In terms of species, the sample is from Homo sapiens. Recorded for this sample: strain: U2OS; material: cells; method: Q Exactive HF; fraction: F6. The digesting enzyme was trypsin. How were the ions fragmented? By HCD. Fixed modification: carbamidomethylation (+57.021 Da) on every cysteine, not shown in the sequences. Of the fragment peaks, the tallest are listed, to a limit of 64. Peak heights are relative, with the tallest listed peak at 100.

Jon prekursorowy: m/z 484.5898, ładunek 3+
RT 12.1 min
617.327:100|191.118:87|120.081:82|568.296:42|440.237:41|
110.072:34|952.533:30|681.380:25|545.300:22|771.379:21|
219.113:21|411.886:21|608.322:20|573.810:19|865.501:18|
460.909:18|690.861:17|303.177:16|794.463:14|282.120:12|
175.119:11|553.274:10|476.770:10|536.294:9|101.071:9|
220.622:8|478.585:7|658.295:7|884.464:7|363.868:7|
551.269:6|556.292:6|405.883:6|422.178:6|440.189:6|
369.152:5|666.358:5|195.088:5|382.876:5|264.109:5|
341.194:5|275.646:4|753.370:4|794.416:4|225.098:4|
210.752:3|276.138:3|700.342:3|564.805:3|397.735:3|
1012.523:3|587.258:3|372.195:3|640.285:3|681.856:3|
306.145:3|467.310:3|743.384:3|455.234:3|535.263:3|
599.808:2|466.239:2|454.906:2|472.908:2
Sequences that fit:
1. AFSGHSALLQHQR (very strong)
Formula: C63H98N22O18 | Theoretical neutral mass: 1450.7429 Da | Explained intensity: 91% | Organism: Homo sapiens | Order taken from the database: none
Matched peaks:
- immonium Q, 101.071
- immonium H, 110.072
- immonium F, 120.081
- y(1)+, 175.119
- a(2)+, 191.118
- GH internal, 195.088
- b(2)+, 219.113
- y(3)++, 220.622
- HS internal, 225.098
- SGH-H2O internal, 264.109
- y(4)-NH3++, 276.138
- SGH internal, 282.120
- y(2)+, 303.177
- b(3)+, 306.145
- y(5)++, 341.194
- SGHS internal, 369.152
- y(10)+++, 382.876
- y(6)++, 397.735
- y(11)+++, 411.886
- y(3)+, 440.237
- y(12)+++, 460.909
- y(8)++, 476.770
- prec-H2O+++, 478.585
- y(9)-H2O++, 536.294
- y(9)++, 545.300
- y(4)-NH3+, 551.269
- y(10)-H2O++, 564.805
- y(4)+, 568.296
- y(10)++, 573.810
- b(6)+, 587.258
- y(11)-H2O++, 608.322
- y(11)++, 617.327
- b(7)-H2O+, 640.285
- b(7)+, 658.295
- y(5)+, 681.380
- y(12)-H2O++, 681.856
- y(12)++, 690.861
- a(8)+, 743.384
- b(8)-H2O+, 753.370
- b(8)+, 771.379
- y(6)+, 794.463
- y(7)+, 865.501
- b(9)+, 884.464
- y(8)+, 952.533
- b(10)+, 1012.523